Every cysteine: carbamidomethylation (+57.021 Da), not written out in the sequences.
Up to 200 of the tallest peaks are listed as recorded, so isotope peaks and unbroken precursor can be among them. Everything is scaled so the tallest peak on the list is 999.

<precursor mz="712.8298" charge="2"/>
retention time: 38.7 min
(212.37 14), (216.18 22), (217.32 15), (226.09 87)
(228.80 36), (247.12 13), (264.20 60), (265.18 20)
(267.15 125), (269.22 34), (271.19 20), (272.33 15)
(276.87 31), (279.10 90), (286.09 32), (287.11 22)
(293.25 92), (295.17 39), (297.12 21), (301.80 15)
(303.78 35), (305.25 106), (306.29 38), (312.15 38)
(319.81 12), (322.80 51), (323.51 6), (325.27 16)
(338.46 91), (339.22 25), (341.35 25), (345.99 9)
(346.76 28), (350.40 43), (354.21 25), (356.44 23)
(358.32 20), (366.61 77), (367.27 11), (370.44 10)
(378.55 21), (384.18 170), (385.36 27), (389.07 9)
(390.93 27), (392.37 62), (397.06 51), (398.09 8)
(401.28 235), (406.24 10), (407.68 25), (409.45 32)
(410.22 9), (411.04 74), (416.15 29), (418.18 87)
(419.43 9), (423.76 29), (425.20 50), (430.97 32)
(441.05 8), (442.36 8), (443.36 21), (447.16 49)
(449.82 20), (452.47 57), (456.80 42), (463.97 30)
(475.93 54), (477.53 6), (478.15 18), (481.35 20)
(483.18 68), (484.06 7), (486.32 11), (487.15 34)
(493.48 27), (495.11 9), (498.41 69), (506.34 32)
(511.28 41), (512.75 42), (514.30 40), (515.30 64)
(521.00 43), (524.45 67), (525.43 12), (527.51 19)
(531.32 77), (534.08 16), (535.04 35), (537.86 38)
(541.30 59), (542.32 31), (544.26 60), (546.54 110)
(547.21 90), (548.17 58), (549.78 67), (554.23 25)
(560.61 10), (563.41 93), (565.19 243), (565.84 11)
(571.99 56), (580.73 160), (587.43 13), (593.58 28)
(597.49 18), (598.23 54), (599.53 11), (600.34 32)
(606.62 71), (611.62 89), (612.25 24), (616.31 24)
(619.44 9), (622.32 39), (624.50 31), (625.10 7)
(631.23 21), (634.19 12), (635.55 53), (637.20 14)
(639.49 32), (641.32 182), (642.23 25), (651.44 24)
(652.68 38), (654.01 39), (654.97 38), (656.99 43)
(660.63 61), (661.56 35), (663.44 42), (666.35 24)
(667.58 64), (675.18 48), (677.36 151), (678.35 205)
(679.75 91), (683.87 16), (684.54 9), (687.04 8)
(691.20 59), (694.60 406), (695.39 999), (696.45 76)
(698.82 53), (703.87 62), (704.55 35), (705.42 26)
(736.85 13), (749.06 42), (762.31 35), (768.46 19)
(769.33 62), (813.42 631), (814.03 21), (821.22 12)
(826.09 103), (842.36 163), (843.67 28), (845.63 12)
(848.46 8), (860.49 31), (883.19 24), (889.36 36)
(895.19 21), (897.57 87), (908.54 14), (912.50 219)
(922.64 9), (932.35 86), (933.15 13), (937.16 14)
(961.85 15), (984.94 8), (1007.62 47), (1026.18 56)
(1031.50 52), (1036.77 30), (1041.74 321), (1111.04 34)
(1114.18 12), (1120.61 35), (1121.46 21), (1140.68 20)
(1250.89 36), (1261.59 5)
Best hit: YGYEVTFFNER
Match confidence: very strong, 99%
Other possibilities: nothing close
Mods: none | Explained intensity: 31% | Protein: D-lactate dehydrogenase (ldhA, A0A136WBX3) | Protein positions: 23-33 | Protein's organism: Anaerotignum neopropionicum | Observed mass: 1423.645 Da | Residues whose order the peaks leave open: Y1-Y3, T6-F7, N9-R11
Marked peaks: 418.18 y_3, 565.19 y_4, 813.42 y_6, 912.50 y_7, 1041.74 y_8, 384.18 b_3, 612.25 b_5, 860.49 b_7, 401.28 y_3-17, 547.21 y_4-18, 842.36 b_7-18, 695.39 y_5-17 or b_6-18, 385.36 b_3 isotope

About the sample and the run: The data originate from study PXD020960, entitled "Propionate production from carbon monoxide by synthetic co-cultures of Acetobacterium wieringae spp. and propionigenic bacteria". The study covers Acetobacterium wieringae and Anaerotignum neopropionicum DSM 3847. Protein cleavage by trypsin. The peptide ions were fragmented by CID; the mass spectrometer was LTQ Orbitrap. Expect fragment mass errors of up to 0.5 m/z.